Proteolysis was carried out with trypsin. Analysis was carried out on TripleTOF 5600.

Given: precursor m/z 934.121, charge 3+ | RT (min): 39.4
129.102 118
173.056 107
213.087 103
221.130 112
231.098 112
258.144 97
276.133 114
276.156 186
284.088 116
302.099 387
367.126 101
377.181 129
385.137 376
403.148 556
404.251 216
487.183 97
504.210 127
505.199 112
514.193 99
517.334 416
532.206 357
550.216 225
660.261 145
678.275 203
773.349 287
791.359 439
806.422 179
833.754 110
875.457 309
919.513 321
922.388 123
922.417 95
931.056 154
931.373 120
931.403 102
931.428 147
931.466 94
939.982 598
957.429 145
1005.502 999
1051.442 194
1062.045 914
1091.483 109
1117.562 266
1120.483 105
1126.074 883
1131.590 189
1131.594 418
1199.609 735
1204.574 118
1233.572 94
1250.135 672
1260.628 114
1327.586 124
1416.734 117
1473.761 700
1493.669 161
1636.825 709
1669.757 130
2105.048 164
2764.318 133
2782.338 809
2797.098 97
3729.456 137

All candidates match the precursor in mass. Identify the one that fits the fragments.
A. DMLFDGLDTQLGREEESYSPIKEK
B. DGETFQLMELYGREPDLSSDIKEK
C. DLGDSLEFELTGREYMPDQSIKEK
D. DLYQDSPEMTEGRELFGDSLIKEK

It is B, DGETFQLMELYGREPDLSSDIKEK.

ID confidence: very high, 99%
Labelled peaks: y1-H2O = 129.102; b2 = 173.056; internal PD = 213.087; internal ET = 231.098; y2-H2O = 258.144; internal FQ = 276.133; y2 = 276.156; b3-H2O = 284.088; b3 = 302.099; internal TFQ = 377.181; b4-H2O = 385.137; b4 = 403.148; y3 = 404.251; y4 = 517.334; b5-H2O = 532.206; b5 = 550.216; b6-H2O = 660.261; b6 = 678.275; b7-H2O = 773.349; b7 = 791.359; y7 = 806.422; y21+++ = 833.754; y15++ = 875.457; y8 = 919.513; y16-NH3++ = 931.466; y16++ = 939.982; y17++ = 1005.502; b9 = 1051.442; y18++ = 1062.045; y19-NH3++ = 1117.562; y19++ = 1126.074; y10 = 1131.590; y20++ = 1199.609; y21++ = 1250.135; y11 = 1260.628; b11 = 1327.586; y12 = 1416.734; y13 = 1473.761; y14 = 1636.825; b14 = 1669.757; y18-H2O = 2105.048